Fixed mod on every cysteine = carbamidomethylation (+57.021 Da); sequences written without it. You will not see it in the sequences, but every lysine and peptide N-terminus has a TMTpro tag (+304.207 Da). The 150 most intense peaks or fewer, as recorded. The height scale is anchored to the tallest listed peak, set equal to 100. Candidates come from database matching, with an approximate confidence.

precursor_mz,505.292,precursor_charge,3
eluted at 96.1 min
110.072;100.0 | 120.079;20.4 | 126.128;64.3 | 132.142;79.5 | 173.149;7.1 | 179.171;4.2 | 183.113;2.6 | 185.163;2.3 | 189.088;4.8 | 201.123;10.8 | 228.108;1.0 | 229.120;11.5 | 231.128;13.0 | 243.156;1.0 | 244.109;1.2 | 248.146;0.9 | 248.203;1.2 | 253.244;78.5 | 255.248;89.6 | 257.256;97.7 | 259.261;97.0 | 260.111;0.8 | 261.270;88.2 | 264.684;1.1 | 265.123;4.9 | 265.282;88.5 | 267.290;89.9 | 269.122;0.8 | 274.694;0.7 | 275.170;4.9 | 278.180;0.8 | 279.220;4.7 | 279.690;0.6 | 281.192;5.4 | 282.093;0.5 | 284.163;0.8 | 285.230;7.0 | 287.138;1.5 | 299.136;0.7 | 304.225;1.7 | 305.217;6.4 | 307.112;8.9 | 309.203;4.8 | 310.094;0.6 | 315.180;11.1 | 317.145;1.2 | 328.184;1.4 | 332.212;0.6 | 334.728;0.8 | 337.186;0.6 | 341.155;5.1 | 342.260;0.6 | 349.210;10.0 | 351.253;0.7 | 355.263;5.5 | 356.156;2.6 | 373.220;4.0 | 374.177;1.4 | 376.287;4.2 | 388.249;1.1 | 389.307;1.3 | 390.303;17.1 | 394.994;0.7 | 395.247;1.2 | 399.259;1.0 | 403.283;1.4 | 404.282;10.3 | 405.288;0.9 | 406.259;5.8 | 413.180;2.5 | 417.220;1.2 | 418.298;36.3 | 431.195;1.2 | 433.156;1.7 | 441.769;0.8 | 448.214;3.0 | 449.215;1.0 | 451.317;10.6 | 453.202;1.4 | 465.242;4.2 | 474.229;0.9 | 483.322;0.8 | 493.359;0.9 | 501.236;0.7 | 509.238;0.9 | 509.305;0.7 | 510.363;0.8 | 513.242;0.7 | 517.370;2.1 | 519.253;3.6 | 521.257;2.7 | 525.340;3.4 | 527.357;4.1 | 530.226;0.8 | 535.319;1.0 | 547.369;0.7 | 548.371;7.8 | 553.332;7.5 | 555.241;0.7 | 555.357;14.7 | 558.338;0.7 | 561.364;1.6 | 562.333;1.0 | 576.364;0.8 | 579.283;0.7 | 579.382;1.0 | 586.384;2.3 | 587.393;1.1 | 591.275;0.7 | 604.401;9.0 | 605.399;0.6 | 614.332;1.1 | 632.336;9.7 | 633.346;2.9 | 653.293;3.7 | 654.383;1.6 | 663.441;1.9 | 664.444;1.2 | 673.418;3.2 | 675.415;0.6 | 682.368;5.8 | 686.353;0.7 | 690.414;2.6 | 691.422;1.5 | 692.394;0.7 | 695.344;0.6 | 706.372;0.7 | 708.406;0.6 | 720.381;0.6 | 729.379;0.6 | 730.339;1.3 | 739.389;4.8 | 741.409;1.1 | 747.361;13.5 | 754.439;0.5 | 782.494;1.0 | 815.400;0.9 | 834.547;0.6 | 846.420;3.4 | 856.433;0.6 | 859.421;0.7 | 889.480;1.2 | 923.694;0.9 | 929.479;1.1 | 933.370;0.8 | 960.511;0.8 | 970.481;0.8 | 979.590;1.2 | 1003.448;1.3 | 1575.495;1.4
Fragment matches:
448.214,y4
519.253,y5 +A
632.336,y6 +L
747.361,y7 +D
418.298,b1 +L
555.357,b2 +H
278.180,b2++
441.769,b5++ +LVD
287.138,y2-NH3
501.236,y5-H2O
730.339,y7-NH3
553.332,b8-H2O++
390.303,a1
527.357,a2
110.072,immonium H
126.128,reporter ion
132.142,reporter ion
449.215,y4 isotope
Match: LHLVDLAGSER
Probability correct: 0.75
Could also be: IHLVDLAGSER (0.25)
The I/L forms fit the peaks equally well.
Precursor neutral mass: 1512.854 Da

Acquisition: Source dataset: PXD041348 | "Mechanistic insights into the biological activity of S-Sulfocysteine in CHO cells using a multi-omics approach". Species of origin: Cricetulus griseus. Recorded for this sample: run type: fraction series; strain: CHO-K1 GS; material: cells; extract: tryptic peptides, high pH reversed-phase fraction; fraction: fraction 3. The sample was digested using trypsin. Spectra from timsTOF Pro.